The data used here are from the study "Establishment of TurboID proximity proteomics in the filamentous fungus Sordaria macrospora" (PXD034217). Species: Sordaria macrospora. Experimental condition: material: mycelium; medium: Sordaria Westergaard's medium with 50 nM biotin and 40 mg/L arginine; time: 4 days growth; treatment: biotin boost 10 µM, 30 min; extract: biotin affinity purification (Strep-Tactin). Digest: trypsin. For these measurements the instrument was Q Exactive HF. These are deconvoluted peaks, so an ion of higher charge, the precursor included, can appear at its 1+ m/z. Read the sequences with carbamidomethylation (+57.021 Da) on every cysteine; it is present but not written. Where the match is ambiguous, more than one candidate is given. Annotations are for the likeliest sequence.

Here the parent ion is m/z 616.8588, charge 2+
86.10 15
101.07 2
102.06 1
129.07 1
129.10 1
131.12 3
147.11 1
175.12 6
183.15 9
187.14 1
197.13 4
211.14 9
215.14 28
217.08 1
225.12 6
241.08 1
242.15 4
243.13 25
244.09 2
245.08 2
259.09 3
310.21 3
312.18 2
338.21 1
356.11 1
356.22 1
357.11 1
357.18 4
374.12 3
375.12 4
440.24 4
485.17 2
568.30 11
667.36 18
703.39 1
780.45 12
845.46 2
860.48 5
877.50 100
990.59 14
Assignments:
86.10  immonium L/I
101.07  immonium Q
102.06  a1
175.12  y1
183.15  internal-LP-CO
211.14  internal-LP
215.14  a2
225.12  b2-H2O
243.13  b2
310.21  internal-PLV
312.18  y2
338.21  b3-H2O
356.22  b3
440.24  y3
568.30  y4
667.36  y5
703.39  internal-PLVQQH
780.45  y6
860.48  y7-NH3
877.50  y7
990.59  y8
Candidates, best first:
1. EILPLVQQHR (0.99)
Monoisotopic mass: 1231.7037 Da | Share of listed intensity explained: 87% | Backbone bonds with an ion: 8 of 9 | Protein match: Biotin carboxylase (SMACR_09567, A0A8S8ZG96) | Location: 1259-1268 | Protein's organism: Sordaria macrospora | Measured neutral mass: 1231.703 Da | Order not shown by the fragments: E1-I2